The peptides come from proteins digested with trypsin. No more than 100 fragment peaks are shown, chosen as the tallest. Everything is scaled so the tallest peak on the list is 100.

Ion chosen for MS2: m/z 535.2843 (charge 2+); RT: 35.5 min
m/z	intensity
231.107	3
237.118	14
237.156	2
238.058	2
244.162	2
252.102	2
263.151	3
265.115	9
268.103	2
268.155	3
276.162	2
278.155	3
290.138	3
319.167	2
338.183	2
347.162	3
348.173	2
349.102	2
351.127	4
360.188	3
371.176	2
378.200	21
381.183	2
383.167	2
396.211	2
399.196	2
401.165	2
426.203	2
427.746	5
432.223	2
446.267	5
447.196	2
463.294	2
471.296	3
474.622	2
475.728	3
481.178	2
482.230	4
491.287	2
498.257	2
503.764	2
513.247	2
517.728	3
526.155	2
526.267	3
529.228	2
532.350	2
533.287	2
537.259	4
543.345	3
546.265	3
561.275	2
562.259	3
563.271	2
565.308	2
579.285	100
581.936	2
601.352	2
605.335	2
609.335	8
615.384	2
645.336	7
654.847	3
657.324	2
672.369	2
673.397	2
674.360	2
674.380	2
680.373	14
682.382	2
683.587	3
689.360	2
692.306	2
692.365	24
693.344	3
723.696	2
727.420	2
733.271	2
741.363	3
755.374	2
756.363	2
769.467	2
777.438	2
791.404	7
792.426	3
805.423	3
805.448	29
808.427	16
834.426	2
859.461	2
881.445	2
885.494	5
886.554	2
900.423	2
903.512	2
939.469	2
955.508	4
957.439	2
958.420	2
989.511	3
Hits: {"TYLIPYGSR": "very high"}
PTMs: none
Precursor mass error: -5.9 ppm
Matched intensity: 50%
Bonds covered: 6 of 8
Neutral mass: 1068.554 Da
Peaks accounted for: [(579.285, "y5"), (805.448, "y7"), (692.365, "y6"), (378.200, "b3"), (808.427, "b7"), (237.118, "a2"), (265.115, "b2"), (482.230, "y4"), (562.259, "y5-NH3"), (526.267, "precursor-H2O^2+"), (360.188, "b3-H2O"), (491.287, "b4"), (674.360, "y6-H2O"), (319.167, "y3"), (561.275, "y5-H2O")]